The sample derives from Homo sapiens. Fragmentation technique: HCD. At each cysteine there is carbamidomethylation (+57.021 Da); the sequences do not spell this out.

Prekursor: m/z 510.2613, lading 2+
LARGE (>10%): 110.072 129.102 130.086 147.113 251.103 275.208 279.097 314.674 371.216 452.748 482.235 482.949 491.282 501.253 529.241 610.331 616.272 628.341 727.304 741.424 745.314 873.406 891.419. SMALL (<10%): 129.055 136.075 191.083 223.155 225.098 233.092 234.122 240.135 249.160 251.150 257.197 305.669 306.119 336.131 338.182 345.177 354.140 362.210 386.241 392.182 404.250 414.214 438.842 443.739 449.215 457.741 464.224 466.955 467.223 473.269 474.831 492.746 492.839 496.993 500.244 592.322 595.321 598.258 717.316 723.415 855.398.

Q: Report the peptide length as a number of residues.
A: A total of 8 residues.

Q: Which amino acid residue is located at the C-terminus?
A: The residue is lysine (K).

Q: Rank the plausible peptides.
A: DYLHSEKK [99%]

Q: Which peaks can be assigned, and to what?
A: 110.072 = Imm-H; 129.102 = y1-H2O; 130.086 = y1-NH3; 136.075 = Imm-Y; 147.113 = y1; 223.155 = internal LH-CO; 225.098 = internal HS; 251.103 = a2; 251.150 = internal LH; 257.197 = y2-H2O; 275.208 = y2; 279.097 = b2; 305.669 = y5-H2O^2; 314.674 = y5^2; 336.131 = internal HSE-H2O; 338.182 = internal LHS; 345.177 = internal SEK; 354.140 = internal HSE; 362.210 = y6-H2O^2; 371.216 = y6^2; 386.241 = y3-H2O; 392.182 = b3; 404.250 = y3; 414.214 = internal YLH; 443.739 = y7-H2O^2; 452.748 = y7^2; 467.223 = internal LHSE; 473.269 = y4-H2O; 482.235 = internal HSEK; 491.282 = y4; 501.253 = prec-H2O^2; 529.241 = b4; 598.258 = b5-H2O; 610.331 = y5-H2O; 616.272 = b5; 628.341 = y5; 717.316 = a6; 723.415 = y6-H2O; 727.304 = b6-H2O; 741.424 = y6; 745.314 = b6; 855.398 = b7-H2O; 873.406 = b7

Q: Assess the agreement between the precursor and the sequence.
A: Theoretical m/z = 510.2615, thus error = -0.3 ppm.

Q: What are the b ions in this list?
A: b2, b3, b4, b5, b6 and b7.

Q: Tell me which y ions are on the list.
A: y1, y2, y3, y4, y5, y6 and y7.